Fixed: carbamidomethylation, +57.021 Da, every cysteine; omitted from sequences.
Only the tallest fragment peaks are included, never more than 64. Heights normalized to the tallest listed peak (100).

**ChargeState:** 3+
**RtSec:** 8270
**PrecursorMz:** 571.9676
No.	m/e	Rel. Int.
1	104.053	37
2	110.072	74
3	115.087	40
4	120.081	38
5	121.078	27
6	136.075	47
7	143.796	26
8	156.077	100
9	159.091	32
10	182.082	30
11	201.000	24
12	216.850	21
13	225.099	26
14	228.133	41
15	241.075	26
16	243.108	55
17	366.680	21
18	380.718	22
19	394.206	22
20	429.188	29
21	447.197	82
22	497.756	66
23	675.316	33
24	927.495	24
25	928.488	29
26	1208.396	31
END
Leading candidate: AAVEKDELALNLGFSH - 0.80
Observed mass: 1712.881 Da
Fragment assignments: {"156.077": "y1", "243.108": "y2", "447.197": "y4", "394.206": "y7++", "225.099": "y2-H2O", "429.188": "y4-H2O", "115.087": "a2", "228.133": "int(LN)", "110.072": "imm(H)", "120.081": "imm(F)"}

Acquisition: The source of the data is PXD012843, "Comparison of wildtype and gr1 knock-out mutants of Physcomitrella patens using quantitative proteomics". The specimen is from Physcomitrium patens. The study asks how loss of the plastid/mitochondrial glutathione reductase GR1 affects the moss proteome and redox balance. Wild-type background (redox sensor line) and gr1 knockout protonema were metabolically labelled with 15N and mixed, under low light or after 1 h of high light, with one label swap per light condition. Experimental condition: material: protonema; treatment: low light; mixed genotypes: wild type background (plastid roGFP2 sensor line) and gr1 knockout. Digestion enzyme: trypsin. Instrument: Q Exactive, HCD.